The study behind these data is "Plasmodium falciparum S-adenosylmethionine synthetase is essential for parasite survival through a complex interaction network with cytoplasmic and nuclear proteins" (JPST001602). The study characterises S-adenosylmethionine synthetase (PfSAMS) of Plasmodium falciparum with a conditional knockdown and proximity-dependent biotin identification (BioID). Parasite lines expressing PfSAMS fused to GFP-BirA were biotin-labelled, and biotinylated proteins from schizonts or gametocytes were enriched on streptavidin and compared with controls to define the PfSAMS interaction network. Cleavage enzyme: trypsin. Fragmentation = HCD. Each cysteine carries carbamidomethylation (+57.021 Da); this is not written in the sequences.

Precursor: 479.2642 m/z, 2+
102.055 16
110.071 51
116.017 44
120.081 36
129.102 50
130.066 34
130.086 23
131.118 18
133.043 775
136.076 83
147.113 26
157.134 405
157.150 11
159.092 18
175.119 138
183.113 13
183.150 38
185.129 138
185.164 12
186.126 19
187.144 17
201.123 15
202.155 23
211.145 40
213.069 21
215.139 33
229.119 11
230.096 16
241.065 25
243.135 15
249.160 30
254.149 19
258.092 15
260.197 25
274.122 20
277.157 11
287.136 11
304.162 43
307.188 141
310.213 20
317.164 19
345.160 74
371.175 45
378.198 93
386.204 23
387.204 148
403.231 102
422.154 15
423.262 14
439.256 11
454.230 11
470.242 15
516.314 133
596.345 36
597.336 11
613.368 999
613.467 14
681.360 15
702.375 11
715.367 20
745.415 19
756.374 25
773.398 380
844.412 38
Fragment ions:
ion	m/z
y1	175.119
y2	304.162
y3	403.231
y4	516.314
y5	613.368
y5++	307.188
y6	773.398
y6++	387.204
b2	185.129
b3	345.160
y2-NH3	287.136
y3-NH3	386.204
y5-NH3	596.345
y6-NH3	756.374
y6-H2O++	378.198
a2	157.134
a3	317.164
int PI-CO	183.150
int VE-CO	201.123
int PI	211.145
int VE	229.119
int CP-CO	230.096
int CP	258.092
int LC	274.122
int PIV	310.213
int LCP	371.175
int PIVE	439.256
int CPIV	470.242
E immonium	102.055
C(cam) immonium	133.043
Ranking:
  ALCPIVER: near certain, 99%
PTMs: only the fixed ones
Chemical formula: C41H72N12O12S
Theoretical neutral mass: 956.5113 Da
Precursor error: +2.6 ppm
Intensity explained: 83%
Measured neutral mass: 956.514 Da